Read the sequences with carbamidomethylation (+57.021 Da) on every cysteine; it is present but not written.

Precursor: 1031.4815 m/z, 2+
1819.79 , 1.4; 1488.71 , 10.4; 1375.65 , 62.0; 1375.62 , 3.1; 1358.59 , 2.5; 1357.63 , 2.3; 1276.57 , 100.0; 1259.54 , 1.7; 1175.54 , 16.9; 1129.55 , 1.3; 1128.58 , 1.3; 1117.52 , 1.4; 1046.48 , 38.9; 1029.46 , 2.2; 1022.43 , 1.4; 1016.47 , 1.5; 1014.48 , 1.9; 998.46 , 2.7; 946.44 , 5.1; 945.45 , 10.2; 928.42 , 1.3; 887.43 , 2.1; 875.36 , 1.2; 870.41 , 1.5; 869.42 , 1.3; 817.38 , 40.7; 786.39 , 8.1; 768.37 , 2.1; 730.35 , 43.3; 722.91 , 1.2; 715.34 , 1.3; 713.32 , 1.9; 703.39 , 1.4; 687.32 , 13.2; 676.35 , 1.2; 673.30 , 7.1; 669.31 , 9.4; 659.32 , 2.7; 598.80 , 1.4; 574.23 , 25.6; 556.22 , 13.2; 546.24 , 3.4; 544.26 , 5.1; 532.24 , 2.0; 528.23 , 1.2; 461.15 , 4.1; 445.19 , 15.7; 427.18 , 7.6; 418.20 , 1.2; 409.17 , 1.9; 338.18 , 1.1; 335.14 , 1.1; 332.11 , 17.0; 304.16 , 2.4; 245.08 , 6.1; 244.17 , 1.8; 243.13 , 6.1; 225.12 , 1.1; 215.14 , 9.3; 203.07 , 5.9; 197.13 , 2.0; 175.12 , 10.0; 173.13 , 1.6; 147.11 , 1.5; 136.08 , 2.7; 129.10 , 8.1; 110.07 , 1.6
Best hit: EISDEIVTETQSPTNNER, probability 0.99
Elemental formula: C83H136N24O37
Calculated mass: 2060.9498 Da
Backbone bonds with an ion: 14 of 17
Protein: Marker of proliferation Ki-67 (MKI67, A0A8V0XI12)
Taxon: Gallus gallus
Ion assignments: y1 (175.12) | internal SD (203.07) | a2 (215.14) | b2-H2O (225.12) | b2 (243.13) | internal DE (245.08) | y2 (304.16) | internal SDE (332.11) | y3 (418.20) | b4-H2O (427.18) | b4 (445.19) | y4 (532.24) | a5 (546.24) | b5-H2O (556.22) | b5 (574.23) | a6 (659.32) | b6-H2O (669.31) | b6 (687.32) | y6-NH3 (713.32) | y6 (730.35) | b7-H2O (768.37) | b7 (786.39) | y7 (817.38) | b8-H2O (869.42) | b8 (887.43) | y8-NH3 (928.42) | y8 (945.45) | b9-H2O (998.46) | b9 (1016.47) | y9-NH3 (1029.46) | y9 (1046.48) | b10 (1117.52) | y10 (1175.54) | y11-NH3 (1259.54) | y11 (1276.57) | y12-H2O (1357.63) | y12 (1375.65) | y13 (1488.71)

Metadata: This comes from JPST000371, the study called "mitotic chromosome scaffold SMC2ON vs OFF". The sample was sourced from Gallus gallus. Recorded for this sample: material: mitotic chromosome scaffold; silac mix: SMC2 on versus SMC2 off. Digestion protease: trypsin. The measurements were made on LTQ Orbitrap Velos.